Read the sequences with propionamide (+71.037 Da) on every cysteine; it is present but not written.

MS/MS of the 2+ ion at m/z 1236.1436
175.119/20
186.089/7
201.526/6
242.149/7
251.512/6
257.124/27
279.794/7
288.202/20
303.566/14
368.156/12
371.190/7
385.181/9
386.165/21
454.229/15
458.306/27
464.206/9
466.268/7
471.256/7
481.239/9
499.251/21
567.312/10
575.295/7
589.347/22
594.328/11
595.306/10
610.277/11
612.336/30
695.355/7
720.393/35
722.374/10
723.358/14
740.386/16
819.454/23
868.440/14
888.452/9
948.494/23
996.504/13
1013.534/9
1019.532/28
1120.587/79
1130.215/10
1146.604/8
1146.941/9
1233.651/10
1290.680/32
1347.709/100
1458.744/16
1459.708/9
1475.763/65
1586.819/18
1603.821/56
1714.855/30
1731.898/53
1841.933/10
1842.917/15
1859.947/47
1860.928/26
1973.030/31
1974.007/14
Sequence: AGQELLQQQQGGITAEVMMGILR
ID confidence: secure, 99%
Modified residues: none
Formula: C104H179N31O34S2
Error: +2.2 ppm
Intensity explained: 83%
Protein match: Secernin-2 (SCRN2, F1N3R0)
Position in protein: 248-270
Taxon: Bos taurus
Observed mass: 2470.273 Da
Order not shown by the fragments: A1-Q3, G20-I21
Fragment assignments:
175.119/20 "y1"
186.089/7 "?"
201.526/6 "?"
242.149/7 "LQ internal"
251.512/6 "?"
257.124/27 "b3"
279.794/7 "?"
288.202/20 "y2"
303.566/14 "?"
368.156/12 "b4-H2O"
371.190/7 "QEL internal"
385.181/9 "QQQ internal"
386.165/21 "b4"
454.229/15 "?"
458.306/27 "y4"
464.206/9 "?"
466.268/7 "?"
471.256/7 "a5"
481.239/9 "b5-H2O"
499.251/21 "b5"
567.312/10 "?"
575.295/7 "?"
589.347/22 "y5"
594.328/11 "b6-H2O"
595.306/10 "b6-NH3"
610.277/11 "?"
612.336/30 "b6"
695.355/7 "?"
720.393/35 "y6"
722.374/10 "b7-H2O"
723.358/14 "b7-NH3"
740.386/16 "b7"
819.454/23 "y7"
868.440/14 "b8"
888.452/9 "?"
948.494/23 "y8"
996.504/13 "b9"
1013.534/9 "?"
1019.532/28 "y9"
1120.587/79 "y10"
1130.215/10 "?"
1146.604/8 "?"
1146.941/9 "?"
1233.651/10 "y11"
1290.680/32 "y12"
1347.709/100 "y13"
1458.744/16 "y14-NH3"
1459.708/9 "?"
1475.763/65 "y14"
1586.819/18 "y15-NH3"
1603.821/56 "y15"
1714.855/30 "y16-NH3"
1731.898/53 "y16"
1841.933/10 "y17-H2O"
1842.917/15 "y17-NH3"
1859.947/47 "y17"
1860.928/26 "?"
1973.030/31 "y18"
1974.007/14 "?"

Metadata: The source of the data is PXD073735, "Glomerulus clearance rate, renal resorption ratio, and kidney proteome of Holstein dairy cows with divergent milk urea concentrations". The analysed material came from Bos taurus. Recorded for this sample: strain: German Holstein; material: kidney cortex and medulla; medium: total mixed ration, 15% crude protein. Protein digestion was performed with trypsin. Note that the instrument was Q Exactive HF.